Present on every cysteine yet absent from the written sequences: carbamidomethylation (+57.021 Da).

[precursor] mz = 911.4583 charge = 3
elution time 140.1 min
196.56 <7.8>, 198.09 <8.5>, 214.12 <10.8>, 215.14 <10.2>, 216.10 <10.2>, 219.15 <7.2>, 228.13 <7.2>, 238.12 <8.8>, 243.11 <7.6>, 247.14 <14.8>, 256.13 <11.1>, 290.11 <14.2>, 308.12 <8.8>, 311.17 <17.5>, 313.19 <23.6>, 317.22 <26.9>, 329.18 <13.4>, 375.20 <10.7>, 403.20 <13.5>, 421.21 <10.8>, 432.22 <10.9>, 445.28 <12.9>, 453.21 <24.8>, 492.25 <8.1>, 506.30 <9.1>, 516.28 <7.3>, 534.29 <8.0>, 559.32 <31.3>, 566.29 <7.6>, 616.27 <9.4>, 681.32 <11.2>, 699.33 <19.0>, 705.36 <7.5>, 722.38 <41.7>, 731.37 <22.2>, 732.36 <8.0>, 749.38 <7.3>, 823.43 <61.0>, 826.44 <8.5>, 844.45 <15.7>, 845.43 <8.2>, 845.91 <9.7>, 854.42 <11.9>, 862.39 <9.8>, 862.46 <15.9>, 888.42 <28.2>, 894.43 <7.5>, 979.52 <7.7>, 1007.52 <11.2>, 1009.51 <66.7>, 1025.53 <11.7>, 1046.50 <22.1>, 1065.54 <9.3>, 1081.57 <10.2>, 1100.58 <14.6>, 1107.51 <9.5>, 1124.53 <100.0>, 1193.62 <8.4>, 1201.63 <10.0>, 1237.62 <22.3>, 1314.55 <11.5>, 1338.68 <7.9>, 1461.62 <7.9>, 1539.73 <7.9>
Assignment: YGSIINTIYPASGGTIDWTYNQGIK
Confidence: 99%
Calculated mass: 2731.3493 Da
Matched intensity: 70%
Species: Sparus aurata
Neutral mass: 2731.353 Da
Stretches of unproven order: Y1-S3, N6-T7, P10-A11, S12-G14, G23-K25
Explained peaks:
196.56 <7.8> <unassigned>, 198.09 <8.5> <internal NT-18>, 214.12 <10.8> <unassigned>, 215.14 <10.2> <internal TI>, 216.10 <10.2> <internal NT>, 219.15 <7.2> <unassigned>, 228.13 <7.2> <internal IN>, 238.12 <8.8> <internal PAS-18>, 243.11 <7.6> <internal NQ>, 247.14 <14.8> <unassigned>, 256.13 <11.1> <internal PAS>, 290.11 <14.2> <b3-18>, 308.12 <8.8> <b3>, 311.17 <17.5> <internal INT-18>, 313.19 <23.6> <unassigned>, 317.22 <26.9> <y3>, 329.18 <13.4> <internal INT>, 375.20 <10.7> <unassigned>, 403.20 <13.5> <b4-18>, 421.21 <10.8> <b4>, 432.22 <10.9> <unassigned>, 445.28 <12.9> <y4>, 453.21 <24.8> <unassigned>, 492.25 <8.1> <internal NTIY>, 506.30 <9.1> <a5>, 516.28 <7.3> <b5-18>, 534.29 <8.0> <b5>, 559.32 <31.3> <y5>, 566.29 <7.6> <unassigned>, 616.27 <9.4> <unassigned>, 681.32 <11.2> <unassigned>, 699.33 <19.0> <unassigned>, 705.36 <7.5> <y6-17>, 722.38 <41.7> <y6>, 731.37 <22.2> <b7-18>, 732.36 <8.0> <b7-17>, 749.38 <7.3> <b7>, 823.43 <61.0> <y7>, 826.44 <8.5> <unassigned>, 844.45 <15.7> <b8-18>, 845.43 <8.2> <b8-17>, 845.91 <9.7> <y16-17(2+)>, 854.42 <11.9> <y16(2+)>, 862.39 <9.8> <unassigned>, 862.46 <15.9> <b8>, 888.42 <28.2> <unassigned>, 894.43 <7.5> <unassigned>, 979.52 <7.7> <unassigned>, 1007.52 <11.2> <b9-18>, 1009.51 <66.7> <y8>, 1025.53 <11.7> <b9>, 1046.50 <22.1> <unassigned>, 1065.54 <9.3> <unassigned>, 1081.57 <10.2> <unassigned>, 1100.58 <14.6> <unassigned>, 1107.51 <9.5> <y9-17>, 1124.53 <100.0> <y9>, 1193.62 <8.4> <b11>, 1201.63 <10.0> <unassigned>, 1237.62 <22.3> <y10>, 1314.55 <11.5> <unassigned>, 1338.68 <7.9> <y11>, 1461.62 <7.9> <unassigned>, 1539.73 <7.9> <y14>

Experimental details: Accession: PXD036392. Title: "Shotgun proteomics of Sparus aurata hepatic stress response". The sample was prepared from Sparus aurata. enzyme=trypsin. MS/MS acquired on Q Exactive.